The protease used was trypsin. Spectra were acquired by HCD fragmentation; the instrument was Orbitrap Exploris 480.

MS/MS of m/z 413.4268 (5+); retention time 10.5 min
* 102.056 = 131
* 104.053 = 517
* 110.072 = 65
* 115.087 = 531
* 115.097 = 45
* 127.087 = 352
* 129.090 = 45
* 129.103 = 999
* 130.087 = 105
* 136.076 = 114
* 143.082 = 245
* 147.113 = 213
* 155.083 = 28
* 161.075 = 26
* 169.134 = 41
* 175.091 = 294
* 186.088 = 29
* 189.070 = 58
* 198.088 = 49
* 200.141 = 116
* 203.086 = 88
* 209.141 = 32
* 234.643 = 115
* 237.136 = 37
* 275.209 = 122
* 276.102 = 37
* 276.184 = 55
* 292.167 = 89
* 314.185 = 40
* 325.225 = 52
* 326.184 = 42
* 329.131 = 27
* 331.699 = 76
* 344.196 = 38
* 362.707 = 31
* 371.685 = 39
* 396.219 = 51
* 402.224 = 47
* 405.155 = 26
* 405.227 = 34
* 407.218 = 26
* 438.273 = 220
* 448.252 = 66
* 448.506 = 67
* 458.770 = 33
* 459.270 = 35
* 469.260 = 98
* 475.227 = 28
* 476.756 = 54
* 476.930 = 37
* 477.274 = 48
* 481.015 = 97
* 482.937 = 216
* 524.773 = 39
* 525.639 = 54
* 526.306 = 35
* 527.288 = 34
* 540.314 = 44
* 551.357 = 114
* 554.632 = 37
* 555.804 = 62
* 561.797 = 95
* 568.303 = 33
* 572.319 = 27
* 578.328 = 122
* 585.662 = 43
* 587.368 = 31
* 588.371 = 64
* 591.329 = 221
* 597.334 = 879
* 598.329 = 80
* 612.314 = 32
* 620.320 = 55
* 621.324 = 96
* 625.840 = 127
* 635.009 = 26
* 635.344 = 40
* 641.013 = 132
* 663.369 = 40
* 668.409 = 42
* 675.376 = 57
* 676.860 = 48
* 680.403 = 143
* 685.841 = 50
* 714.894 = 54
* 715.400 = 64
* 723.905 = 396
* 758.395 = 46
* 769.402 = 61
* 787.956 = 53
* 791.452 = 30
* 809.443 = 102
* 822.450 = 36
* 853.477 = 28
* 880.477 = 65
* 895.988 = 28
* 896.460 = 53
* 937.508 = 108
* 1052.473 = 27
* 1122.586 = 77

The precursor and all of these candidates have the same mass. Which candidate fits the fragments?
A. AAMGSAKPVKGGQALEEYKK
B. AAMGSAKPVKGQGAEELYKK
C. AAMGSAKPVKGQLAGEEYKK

B. Matched b and y fragment ions: 19 for A, 24 for B and 18 for C.

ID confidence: confident
Fragment matches:
129.10	y(1)-H2O
597.33	y(17)+++
115.09	a(2)
104.05	imm(M)
723.91	y(13)++
175.09	internal-AM-CO
143.08	b(2)
438.27	y(3)
482.94	y(13)+++
147.11	y(1)
680.40	y(5)
641.01	y(18)+++
102.06	imm(E)
625.84	y(11)++
578.33	y(16)+++
275.21	y(2)
200.14	internal-AK
551.36	y(4)
136.08	imm(Y)
937.51	y(8)
130.09	y(1)-NH3
809.44	y(6)
469.26	y(8)++
561.80	y(10)++
292.17	internal-YK
203.09	internal-AM
1122.59	y(10)
331.70	y(5)-H2O++
880.48	y(7)
715.40	y(13)-NH3++
189.07	internal-MG
675.38	y(12)++
276.18	y(4)++
714.89	y(13)-H2O++
525.64	y(14)+++
787.96	y(14)++
325.23	internal-KPV
396.22	y(6)-H2O++
663.37	y(5)-NH3
314.19	internal-KGQ
524.77	y(9)-NH3++
344.20	internal-GSAK
276.10	internal-MGS
405.23	y(6)++
186.09	internal-GQ
161.08	internal-MG-CO
407.22	b(9)++